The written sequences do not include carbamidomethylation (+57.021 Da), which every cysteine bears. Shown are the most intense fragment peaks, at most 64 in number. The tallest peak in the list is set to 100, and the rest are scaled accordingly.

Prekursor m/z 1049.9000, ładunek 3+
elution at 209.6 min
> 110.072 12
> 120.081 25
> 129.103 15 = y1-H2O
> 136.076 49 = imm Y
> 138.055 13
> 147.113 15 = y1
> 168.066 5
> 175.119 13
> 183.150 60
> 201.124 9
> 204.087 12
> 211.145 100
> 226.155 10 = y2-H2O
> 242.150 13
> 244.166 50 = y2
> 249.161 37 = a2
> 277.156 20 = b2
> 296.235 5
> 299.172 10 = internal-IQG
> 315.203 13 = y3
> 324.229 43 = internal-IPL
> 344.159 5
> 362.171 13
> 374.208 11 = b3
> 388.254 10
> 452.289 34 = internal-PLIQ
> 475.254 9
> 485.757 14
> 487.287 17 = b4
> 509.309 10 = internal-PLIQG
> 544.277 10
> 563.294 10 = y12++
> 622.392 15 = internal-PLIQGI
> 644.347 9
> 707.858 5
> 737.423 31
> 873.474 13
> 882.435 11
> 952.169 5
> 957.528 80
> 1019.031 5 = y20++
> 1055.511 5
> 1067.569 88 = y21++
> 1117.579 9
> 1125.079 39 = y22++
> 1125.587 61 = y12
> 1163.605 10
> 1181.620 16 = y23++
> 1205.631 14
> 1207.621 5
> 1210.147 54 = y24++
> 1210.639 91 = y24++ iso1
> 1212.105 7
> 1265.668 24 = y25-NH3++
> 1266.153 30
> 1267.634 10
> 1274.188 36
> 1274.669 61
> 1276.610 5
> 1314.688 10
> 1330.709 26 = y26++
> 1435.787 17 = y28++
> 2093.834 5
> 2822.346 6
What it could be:
  YIPLIQGIDPSLQAENRIPGPSQTTAAAPK isolated at M+1 [90%]
Backbone bonds with an ion: 12 of 29; Taxon: Homo sapiens; Residues the ladder does not order: Y1-I2, I5-Q6, S11-I18, P19-A27

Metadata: The sample material stems from Homo sapiens. The sample: material: cells; extract: HLA class I bound peptides (immunoprecipitation); fraction: SCX fraction 2. Ions fragmented via HCD.